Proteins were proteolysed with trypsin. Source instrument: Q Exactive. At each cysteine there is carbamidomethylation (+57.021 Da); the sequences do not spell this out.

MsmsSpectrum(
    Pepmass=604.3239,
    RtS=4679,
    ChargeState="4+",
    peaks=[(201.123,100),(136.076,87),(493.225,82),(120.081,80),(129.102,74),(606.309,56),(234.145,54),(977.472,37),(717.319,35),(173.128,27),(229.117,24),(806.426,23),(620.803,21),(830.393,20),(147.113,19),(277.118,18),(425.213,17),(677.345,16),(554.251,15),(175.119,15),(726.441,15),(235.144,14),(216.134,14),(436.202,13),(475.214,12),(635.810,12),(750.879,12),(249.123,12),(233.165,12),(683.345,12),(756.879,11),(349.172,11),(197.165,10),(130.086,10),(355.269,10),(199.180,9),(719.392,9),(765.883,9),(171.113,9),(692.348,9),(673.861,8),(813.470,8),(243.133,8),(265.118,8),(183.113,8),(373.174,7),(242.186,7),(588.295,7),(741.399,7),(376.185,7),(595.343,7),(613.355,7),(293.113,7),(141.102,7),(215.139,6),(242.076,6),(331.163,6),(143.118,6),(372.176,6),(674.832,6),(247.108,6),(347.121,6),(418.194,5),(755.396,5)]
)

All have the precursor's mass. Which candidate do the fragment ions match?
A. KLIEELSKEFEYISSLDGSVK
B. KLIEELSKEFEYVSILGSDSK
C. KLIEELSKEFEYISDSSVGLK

It is B, KLIEELSKEFEYVSILGSDSK. Matched b and y ions per candidate: 8 for A, 15 for B and 8 for C.

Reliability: 0.99
What each peak is: 147.113 y1; 234.145 y2; 349.172 y3; 436.202 y4; 493.225 y5; 606.309 y6; 719.392 y7; 806.426 y8; 242.186 b2; 355.269 b3; 613.355 b5; 726.441 b6; 813.470 b7; 673.861 b11++; 755.396 b12++; 129.102 y1-H2O; 130.086 y1-NH3; 216.134 y2-H2O; 331.163 y3-H2O; 418.194 y4-H2O; 475.214 y5-H2O; 588.295 y6-H2O; 595.343 b5-H2O; 143.118 int(LG-CO); 171.113 int(LG); 173.128 int(LS-CO); 183.113 int(LS-H2O); 201.123 int(LS); 215.139 int(IE-CO); 243.133 int(IE); 249.123 int(EF-CO); 265.118 int(EY-CO); 277.118 int(EF); 293.113 int(EY); 347.121 int(GSDS); 372.176 int(IEE); 373.174 int(LGSD); 120.081 immonium F; 136.076 immonium Y